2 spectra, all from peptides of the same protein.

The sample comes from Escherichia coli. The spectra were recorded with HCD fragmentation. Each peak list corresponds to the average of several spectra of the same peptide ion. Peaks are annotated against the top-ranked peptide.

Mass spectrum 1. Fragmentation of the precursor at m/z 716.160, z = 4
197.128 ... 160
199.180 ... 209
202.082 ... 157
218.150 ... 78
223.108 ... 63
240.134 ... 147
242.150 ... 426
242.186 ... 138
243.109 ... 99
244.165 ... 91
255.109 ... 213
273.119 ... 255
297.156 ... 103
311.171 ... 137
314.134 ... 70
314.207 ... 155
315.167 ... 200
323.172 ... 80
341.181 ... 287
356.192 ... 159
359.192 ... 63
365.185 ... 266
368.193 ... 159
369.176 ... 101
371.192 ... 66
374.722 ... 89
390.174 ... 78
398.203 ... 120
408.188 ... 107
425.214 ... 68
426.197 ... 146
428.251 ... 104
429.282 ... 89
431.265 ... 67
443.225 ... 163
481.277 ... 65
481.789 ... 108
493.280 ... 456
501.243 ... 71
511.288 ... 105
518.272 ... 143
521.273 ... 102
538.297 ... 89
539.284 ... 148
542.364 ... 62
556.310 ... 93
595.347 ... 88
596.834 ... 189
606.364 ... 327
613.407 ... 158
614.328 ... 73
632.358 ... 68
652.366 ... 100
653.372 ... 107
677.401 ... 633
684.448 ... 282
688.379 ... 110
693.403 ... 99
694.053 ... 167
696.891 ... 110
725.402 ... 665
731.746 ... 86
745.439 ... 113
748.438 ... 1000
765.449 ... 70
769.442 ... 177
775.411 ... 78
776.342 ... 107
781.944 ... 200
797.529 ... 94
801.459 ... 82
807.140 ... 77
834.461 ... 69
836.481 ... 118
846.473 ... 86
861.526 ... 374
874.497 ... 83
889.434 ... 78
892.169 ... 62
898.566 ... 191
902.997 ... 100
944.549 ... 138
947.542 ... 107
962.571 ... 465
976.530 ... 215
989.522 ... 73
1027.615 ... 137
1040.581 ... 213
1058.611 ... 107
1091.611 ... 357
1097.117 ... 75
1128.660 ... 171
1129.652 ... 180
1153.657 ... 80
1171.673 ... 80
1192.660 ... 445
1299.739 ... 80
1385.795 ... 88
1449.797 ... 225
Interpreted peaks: 218.150 is y2, 365.185 is y3, 493.280 is y4, 606.364 is y5, 677.401 is y6, 748.438 is y7, 374.722 is y7^2+, 861.526 is y8, 431.265 is y8^2+, 962.571 is y9, 481.789 is y9^2+, 1091.611 is y10, 1192.660 is y11, 596.834 is y11^2+, 653.372 is y12^2+, 696.891 is y13^2+, 1449.797 is y14, 725.402 is y14^2+, 781.944 is y15^2+, 902.997 is y17^2+, 976.530 is y18^2+, 1040.581 is y19^2+, 694.053 is y19^3+, 1097.117 is y20^2+, 731.746 is y20^3+, 1153.657 is y21^2+, 769.442 is y21^3+, 807.140 is y22^3+, 242.150 is b3, 356.192 is b4, 443.225 is b5, 556.310 is b6, 1171.673 is b11, 1299.739 is b12, 429.282 is y4-64, 542.364 is y5-64, 613.407 is y6-64, 684.448 is y7-64, 797.529 is y8-64, 898.566 is y9-64, 1027.615 is y10-64, 1128.660 is y11-64, 688.379 is y13-17^2+, 1385.795 is y14-64, 693.403 is y14-64^2+, 425.214 is b5-18, 426.197 is b5-17, 538.297 is b6-18, 539.284 is b6-17, 652.366 is b7-17, 765.449 is b8-17, 202.082 is int(NS), 242.186 is int(IK), 243.109 is int(NQ), 255.109 is int(ANS-18), 273.119 is int(ANS), 297.156 is int(NSI-18), 314.207 is int(SIL), 315.167 is int(NSI), 359.192 is int(GSLT), 390.174 is int(FNQ), 428.251 is int(NSIL), 518.272 is int(KFNQ), 1129.652 is y11-64 isotope
Proposed sequence: GIANSILIKFNQIGSLTETLAAIKM[Oxidation]AK (prob. 0.99)

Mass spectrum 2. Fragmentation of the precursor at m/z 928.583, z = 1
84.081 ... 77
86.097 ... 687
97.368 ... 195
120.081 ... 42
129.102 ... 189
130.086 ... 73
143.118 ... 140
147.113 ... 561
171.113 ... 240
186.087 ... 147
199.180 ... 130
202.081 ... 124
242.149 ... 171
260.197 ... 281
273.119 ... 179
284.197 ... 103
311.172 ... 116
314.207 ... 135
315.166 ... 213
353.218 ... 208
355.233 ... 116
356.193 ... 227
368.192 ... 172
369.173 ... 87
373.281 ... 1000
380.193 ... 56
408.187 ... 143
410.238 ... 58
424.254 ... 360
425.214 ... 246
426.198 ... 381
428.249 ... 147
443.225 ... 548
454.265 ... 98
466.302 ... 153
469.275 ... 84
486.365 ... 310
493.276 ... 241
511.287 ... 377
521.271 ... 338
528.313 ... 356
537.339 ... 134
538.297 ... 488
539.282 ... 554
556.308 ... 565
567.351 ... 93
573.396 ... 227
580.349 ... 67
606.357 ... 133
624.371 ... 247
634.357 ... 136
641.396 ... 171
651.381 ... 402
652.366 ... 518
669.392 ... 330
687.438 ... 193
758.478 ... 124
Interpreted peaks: 147.113 is y1, 260.197 is y2, 373.281 is y3, 486.365 is y4, 573.396 is y5, 687.438 is y6, 758.478 is y7, 171.113 is b2, 242.149 is b3, 356.193 is b4, 443.225 is b5, 556.308 is b6, 669.392 is b7, 129.102 is y1-18, 425.214 is b5-18, 426.198 is b5-17, 538.297 is b6-18, 539.282 is b6-17, 651.381 is b7-18, 652.366 is b7-17, 143.118 is a2, 528.313 is a6, 641.396 is a7, 186.087 is int(AN), 202.081 is int(NS), 273.119 is int(ANS), 314.207 is int(SIL), 315.166 is int(NSI), 428.249 is int(NSIL), 84.081 is immonium K-17, 86.097 is immonium L/I
Proposed sequence: GIANSILIK (prob. 0.99)

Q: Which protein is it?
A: Enolase (eno, P0A6P9).

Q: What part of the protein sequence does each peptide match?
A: GIANSILIK (334-342), GIANSILIKFNQIGSLTETLAAIKMAK (334-360).

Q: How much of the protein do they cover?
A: 27 of the 432 residues, or 6%.